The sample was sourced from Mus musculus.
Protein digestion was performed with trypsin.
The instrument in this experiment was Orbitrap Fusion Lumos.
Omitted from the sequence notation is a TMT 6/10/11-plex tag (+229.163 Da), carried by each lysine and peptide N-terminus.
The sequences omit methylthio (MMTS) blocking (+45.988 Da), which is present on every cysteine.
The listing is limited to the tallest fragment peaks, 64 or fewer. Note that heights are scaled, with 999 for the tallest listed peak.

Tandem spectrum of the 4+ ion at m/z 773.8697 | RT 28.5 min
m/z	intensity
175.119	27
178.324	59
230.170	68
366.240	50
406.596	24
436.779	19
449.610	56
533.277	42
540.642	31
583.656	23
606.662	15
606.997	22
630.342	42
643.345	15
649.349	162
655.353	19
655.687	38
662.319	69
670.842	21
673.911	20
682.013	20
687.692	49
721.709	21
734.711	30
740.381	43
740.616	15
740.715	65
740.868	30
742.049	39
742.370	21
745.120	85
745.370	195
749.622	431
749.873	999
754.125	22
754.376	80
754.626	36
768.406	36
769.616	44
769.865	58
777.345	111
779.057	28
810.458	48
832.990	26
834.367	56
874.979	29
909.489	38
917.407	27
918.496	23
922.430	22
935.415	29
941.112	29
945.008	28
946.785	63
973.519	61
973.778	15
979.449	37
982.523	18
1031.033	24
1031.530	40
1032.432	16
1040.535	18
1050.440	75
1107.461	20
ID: DQGEEEESSRQEAEEEEVSKPGR (toss-up)
Interpreted peaks: 175.119 = y1, 230.170 = tag ion, 436.779 = y6^2, 630.342 = y9^2, 769.616 = precursor-NH3^4, 769.865 = precursor-NH3^4 isotope, 917.407 = b6